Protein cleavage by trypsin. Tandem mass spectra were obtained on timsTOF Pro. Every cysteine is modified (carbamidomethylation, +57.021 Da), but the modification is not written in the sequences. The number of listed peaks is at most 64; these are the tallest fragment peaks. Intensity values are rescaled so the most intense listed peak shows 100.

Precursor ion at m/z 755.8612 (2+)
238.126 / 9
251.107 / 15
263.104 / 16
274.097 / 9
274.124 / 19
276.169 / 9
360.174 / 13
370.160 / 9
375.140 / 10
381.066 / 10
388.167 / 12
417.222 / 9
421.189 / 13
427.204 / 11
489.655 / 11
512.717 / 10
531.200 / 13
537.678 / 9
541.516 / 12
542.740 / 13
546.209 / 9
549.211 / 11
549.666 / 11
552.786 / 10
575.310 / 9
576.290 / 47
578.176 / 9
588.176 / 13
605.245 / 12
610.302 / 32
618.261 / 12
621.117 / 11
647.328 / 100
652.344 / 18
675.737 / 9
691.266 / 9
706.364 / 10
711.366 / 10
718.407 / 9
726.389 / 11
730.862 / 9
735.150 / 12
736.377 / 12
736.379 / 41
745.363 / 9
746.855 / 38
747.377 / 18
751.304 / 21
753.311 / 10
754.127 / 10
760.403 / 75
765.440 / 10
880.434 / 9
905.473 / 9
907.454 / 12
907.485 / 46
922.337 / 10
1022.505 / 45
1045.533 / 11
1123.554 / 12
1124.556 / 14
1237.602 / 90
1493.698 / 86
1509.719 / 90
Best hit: CINTDFLANWTR [very strong]
PTMs: only the fixed ones | Formula: C66H99N19O20S | Calculated monoisotopic mass: 1509.7034 Da | Precursor error: +2.9 ppm | Intensity explained: 46% | Precursor neutral mass: 1509.708 Da | Order not shown by the fragments: C1-I2, N9-W10, T11-R12
Explained peaks:
276.17: y2
576.29: y4
647.33: y5
760.40: y6
907.49: y7
1022.51: y8
1123.55: y9
1237.60: y10
274.12: b2
388.17: b3
751.30: b6
610.30: y10-H2O++
370.16: b3-H2O
360.17: a3
746.86: p-H2O++
263.10: internal DF
1124.56: y9 isotope